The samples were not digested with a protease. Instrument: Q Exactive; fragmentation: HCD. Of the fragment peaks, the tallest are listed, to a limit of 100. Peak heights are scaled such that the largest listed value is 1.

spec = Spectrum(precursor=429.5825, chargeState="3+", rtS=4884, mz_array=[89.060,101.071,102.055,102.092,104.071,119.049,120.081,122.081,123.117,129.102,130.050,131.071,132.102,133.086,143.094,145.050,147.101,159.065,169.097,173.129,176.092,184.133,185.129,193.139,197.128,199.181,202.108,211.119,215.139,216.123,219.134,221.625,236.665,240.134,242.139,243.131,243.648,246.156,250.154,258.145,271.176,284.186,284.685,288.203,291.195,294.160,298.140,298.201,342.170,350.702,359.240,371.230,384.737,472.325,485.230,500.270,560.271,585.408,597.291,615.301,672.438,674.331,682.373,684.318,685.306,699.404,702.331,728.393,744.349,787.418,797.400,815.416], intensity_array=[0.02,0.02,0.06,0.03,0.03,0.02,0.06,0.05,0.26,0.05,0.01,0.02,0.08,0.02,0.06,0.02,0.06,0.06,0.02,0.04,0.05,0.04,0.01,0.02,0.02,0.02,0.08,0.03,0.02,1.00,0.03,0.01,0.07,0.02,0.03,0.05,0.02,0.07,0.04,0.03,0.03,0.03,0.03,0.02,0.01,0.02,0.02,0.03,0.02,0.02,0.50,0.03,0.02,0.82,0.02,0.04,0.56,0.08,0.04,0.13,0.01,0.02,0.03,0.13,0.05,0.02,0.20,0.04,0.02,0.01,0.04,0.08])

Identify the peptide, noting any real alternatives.
KELEDSLLARL (99%)

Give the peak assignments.
102.055 Imm-E, 132.102 y1, 185.129 int LA, 236.665 y4(2+), 240.134 b2-H2O, 258.145 b2, 271.176 y2-NH3, 288.203 y2, 359.240 y3, 371.230 b3, 472.325 y4, 500.270 b4, 585.408 y5, 597.291 b5-H2O, 615.301 b5, 672.438 y6, 674.331 a6, 684.318 b6-H2O, 685.306 b6-NH3, 702.331 b6, 787.418 a7, 797.400 b7-H2O, 815.416 b7

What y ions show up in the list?
y1, y2, y3, y4, y5 and y6.

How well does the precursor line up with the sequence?
Theoretical m/z = 429.5820, thus error = +1.2 ppm.